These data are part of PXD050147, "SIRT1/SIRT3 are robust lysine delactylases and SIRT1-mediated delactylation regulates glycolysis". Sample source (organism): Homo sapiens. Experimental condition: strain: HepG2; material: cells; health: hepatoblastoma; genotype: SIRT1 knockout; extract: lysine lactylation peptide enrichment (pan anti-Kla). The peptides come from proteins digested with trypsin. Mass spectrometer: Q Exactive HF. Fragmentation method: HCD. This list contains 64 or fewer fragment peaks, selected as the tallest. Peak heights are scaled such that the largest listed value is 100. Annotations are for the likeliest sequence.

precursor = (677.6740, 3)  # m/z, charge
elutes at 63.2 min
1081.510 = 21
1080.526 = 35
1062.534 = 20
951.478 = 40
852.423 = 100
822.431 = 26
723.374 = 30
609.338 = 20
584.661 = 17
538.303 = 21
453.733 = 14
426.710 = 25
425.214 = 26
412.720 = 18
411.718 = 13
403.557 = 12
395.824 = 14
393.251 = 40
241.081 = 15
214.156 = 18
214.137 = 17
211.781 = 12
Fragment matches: y3 = 393.251 | y7 = 822.431 | y7^2 = 411.718 | b3 = 425.214 | b4 = 538.303 | b5 = 609.338 | b6 = 723.374 | b7 = 852.423 | b7^2 = 426.710 | b8 = 951.478 | b9 = 1080.526 | b9-H2O = 1062.534
Top candidate: K[Lactyl]SHIANEVEENDSIFVK - probable
Elemental formula: C88H139N23O32
Calculated monoisotopic mass: 2029.9956 Da
Share of listed intensity explained: 71%
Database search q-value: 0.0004
Source protein: Fanconi anemia group D2 protein (FANCD2, Q9BXW9)
Residues: 34-50
Protein's organism: Homo sapiens